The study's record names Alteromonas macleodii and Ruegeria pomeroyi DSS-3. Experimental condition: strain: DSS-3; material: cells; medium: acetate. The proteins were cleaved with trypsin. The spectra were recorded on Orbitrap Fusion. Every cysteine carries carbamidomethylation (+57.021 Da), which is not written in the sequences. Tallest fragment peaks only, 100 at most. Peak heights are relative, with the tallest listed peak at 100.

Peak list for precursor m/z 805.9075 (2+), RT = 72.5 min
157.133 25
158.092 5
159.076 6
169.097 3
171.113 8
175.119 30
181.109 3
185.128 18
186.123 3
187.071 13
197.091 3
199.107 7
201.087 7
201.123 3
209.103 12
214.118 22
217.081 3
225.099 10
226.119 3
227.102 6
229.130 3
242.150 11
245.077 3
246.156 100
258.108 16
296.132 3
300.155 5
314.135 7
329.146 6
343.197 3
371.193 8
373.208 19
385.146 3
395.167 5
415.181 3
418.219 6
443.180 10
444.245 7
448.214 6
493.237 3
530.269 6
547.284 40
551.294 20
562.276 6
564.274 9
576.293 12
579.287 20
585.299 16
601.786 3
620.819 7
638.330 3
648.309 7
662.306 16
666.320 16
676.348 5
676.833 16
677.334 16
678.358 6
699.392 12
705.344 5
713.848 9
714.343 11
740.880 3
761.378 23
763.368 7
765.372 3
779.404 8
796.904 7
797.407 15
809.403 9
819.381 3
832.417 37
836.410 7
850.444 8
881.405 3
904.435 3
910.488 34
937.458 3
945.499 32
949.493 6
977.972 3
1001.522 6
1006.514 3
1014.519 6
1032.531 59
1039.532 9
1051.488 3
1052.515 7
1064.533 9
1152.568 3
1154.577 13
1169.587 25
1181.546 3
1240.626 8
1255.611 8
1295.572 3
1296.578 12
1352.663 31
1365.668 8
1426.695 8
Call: ALGEAHSLAVDVSDAR
Probability: 99%
Could also be: none in contention
Mods: none; Share of listed intensity explained: 63%; Bond coverage: 13 of 15; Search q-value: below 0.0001; Source protein: Sarcosine oxidase, gamma subunit family (SPO2344, Q5LQY8); Protein's organism: Ruegeria pomeroyi; Measured neutral mass: 1609.800 Da
Matched peaks: {"y1": 175.119, "y2": 246.156, "y4": 448.214, "y5": 547.284, "y6": 662.306, "y7": 761.378, "y8": 832.417, "y9": 945.499, "y10": 1032.531, "y11": 1169.587, "y11^2": 585.299, "y12": 1240.626, "y12^2": 620.819, "y14": 1426.695, "y14^2": 713.848, "b2": 185.128, "b3": 242.150, "b4": 371.193, "b6": 579.287, "b7": 666.320, "b8": 779.404, "b9": 850.444, "b11": 1064.533, "b14": 1365.668, "y1-NH3": 158.092, "y2-NH3": 229.130, "y10-H2O": 1014.519, "y11-NH3": 1152.568, "y11-H2O^2": 576.293, "b7-H2O": 648.309, "a2": 157.133, "a4": 343.197, "a6": 551.294, "precursor-H2O^2": 796.904, "internal GE-CO": 159.076, "internal LG": 171.113, "internal AH-CO": 181.109, "internal GE": 187.071, "internal EA": 201.087, "internal SL": 201.123, "internal AH": 209.103, "internal HS": 225.099, "internal GEA": 258.108, "internal LGE": 300.155, "internal GEAH": 395.167}